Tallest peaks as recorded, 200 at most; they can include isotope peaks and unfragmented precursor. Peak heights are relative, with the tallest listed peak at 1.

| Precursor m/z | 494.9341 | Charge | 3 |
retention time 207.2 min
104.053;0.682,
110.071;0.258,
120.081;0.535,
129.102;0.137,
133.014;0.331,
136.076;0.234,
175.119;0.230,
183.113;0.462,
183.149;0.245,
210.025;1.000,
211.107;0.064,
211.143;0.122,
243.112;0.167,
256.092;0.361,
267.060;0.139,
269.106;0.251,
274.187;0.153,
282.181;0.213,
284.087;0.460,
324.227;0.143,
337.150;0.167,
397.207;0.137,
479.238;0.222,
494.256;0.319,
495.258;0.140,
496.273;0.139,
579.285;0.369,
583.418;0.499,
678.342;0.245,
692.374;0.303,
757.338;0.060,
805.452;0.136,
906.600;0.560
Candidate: HMPLAQLLEQFR
Conf.: almost certain
Molecular formula: C67H107N19O17S
Theoretical neutral mass: 1481.7813 Da
Source protein: Metal ion transporter (PP_5322, Q88C61)
Organism: Pseudomonas putida
Observed mass: 1481.780 Da
Peaks accounted for:
104.053	immonium M
110.071	immonium H
120.081	immonium F
175.119	y(1)
269.106	b(2)
282.181	PLA internal
479.238	b(4)
579.285	y(4)
678.342	b(6)
692.374	y(5)
805.452	y(6)

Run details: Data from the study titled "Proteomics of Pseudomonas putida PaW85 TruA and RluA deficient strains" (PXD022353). The analysed material came from Pseudomonas putida KT2440. Cleavage enzyme: trypsin. The instrument used was LTQ Orbitrap XL.